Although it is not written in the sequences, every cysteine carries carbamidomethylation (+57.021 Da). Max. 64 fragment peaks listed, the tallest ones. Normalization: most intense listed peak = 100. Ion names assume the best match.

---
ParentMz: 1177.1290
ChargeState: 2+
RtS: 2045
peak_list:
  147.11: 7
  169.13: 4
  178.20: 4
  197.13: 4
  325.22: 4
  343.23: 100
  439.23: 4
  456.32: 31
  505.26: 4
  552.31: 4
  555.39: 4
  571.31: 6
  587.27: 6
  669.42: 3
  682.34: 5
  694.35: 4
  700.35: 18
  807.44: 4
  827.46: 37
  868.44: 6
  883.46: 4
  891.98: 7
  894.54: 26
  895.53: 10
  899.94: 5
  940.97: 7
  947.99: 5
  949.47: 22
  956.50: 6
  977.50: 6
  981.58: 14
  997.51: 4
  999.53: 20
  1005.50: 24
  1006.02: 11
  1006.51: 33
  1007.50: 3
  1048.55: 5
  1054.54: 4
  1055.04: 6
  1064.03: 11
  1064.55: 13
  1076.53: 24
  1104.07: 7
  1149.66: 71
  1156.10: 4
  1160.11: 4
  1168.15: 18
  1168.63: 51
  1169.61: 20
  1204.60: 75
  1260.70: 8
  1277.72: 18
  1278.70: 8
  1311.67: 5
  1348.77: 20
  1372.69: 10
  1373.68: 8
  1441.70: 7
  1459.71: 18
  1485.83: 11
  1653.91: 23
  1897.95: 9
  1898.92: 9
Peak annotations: 343.23 y3 | 1204.60 b11 | 1149.66 y11 | 1168.63 parent-NH3++ | 827.46 y16++ | 456.32 y4 | 894.54 y8 | 1005.50 b9 | 1076.53 b10 | 1653.91 y16 | 949.47 b18++ | 1348.77 y13 | 999.53 y19++ | 1168.15 parent-H2O++ | 700.35 b6 | 1277.72 y12 | 1459.71 b14 | 981.58 y9 | 1006.02 b19++ | 1064.03 y20++ | 1485.83 y14 | 1372.69 b13 | 1897.95 b18 | 1260.70 y12-NH3 | 1104.07 b21++ | 940.97 b18-NH3++ | 147.11 y1 | 1441.70 b14-H2O | 891.98 y17++ | 868.44 b8 | 977.50 a9 | 1055.04 y20-H2O++ | 571.31 b5 | 899.94 b17++ | 682.34 b6-H2O | 1048.55 a10 | 997.51 b19-NH3++ | 552.31 internal-PQNVL | 555.39 y5 | 883.46 y17-NH3++ | 1054.54 b20++ | 197.13 internal-PV | 325.22 y3-H2O | 169.13 internal-PV-CO | 439.23 internal-PQNV | 669.42 y6
Possible sequences: {"LLESQEPAHAQPASPQNVLPVK": 0.99}
Calculated monoisotopic mass: 2352.2438 Da
Precursor mass error: -0.1 ppm
Share of listed intensity explained: 84%
Bonds covered: 16 of 21
Precursor neutral mass: 2352.243 Da
Order not shown by the fragments: S4-Q5, P7-A8, P12-A13, P15-Q16

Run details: Sample details: run type: standard. Fragmentation type: HCD. Sample: chemically synthesised peptides.